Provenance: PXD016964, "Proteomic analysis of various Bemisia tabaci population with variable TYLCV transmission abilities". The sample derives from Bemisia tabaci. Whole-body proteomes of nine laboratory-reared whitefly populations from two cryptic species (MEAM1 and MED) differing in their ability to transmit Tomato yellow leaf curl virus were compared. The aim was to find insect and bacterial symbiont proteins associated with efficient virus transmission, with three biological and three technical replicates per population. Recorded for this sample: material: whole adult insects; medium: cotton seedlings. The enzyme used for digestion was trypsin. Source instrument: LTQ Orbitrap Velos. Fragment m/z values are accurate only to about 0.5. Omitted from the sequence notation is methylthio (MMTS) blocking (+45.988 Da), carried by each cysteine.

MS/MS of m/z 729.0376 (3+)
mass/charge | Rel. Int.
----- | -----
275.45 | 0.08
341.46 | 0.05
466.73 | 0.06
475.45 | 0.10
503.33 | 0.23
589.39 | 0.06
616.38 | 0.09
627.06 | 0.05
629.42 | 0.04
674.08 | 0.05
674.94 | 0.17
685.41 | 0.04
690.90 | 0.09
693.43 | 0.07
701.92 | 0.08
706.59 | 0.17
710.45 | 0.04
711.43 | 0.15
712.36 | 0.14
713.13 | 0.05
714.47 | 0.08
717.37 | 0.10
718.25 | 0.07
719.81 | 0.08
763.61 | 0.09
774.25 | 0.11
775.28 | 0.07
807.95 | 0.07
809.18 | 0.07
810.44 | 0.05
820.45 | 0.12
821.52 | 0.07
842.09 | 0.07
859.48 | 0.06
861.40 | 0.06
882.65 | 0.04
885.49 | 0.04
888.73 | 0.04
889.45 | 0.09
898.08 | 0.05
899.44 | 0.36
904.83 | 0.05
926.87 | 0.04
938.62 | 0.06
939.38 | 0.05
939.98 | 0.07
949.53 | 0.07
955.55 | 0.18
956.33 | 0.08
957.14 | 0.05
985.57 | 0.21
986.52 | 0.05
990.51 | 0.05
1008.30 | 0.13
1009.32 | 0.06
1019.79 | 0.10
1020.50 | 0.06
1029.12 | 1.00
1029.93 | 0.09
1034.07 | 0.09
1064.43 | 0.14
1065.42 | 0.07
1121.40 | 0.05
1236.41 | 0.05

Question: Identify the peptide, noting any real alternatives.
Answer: KSGGSLEDSFLDEGFLLDKK (confidence 0.99)

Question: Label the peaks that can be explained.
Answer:
ion	m/z
y4	503.33
y5	616.38
y7	820.45
y8	949.53
y8^2	475.45
y9	1064.43
y10^2	589.39
y12^2	706.59
y18^2	985.57
y19^2	1029.12
b8	774.25
b9	861.40
b10	1008.30
b11	1121.40
b12	1236.41
b16^2	842.09
b17-18^2	889.45
y6 or y13^2	763.61
b19^2 or y19-18^2	1019.79
b8 13C	775.28
y7 13C	821.52
b10 13C	1009.32
y9 13C	1065.42

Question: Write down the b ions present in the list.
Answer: b8, b9, b10, b11, b12 and b16.

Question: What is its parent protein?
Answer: T-complex protein 1 subunit beta (BEMITA_LOCUS2601, A0A7S5HFZ9), residues 203 to 222.

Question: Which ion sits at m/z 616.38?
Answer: m/z 616.38, ion y5, the last 5 residues (LLDKK), charge 1+.

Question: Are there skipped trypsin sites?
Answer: 2; cleavage was missed after K1 and K19.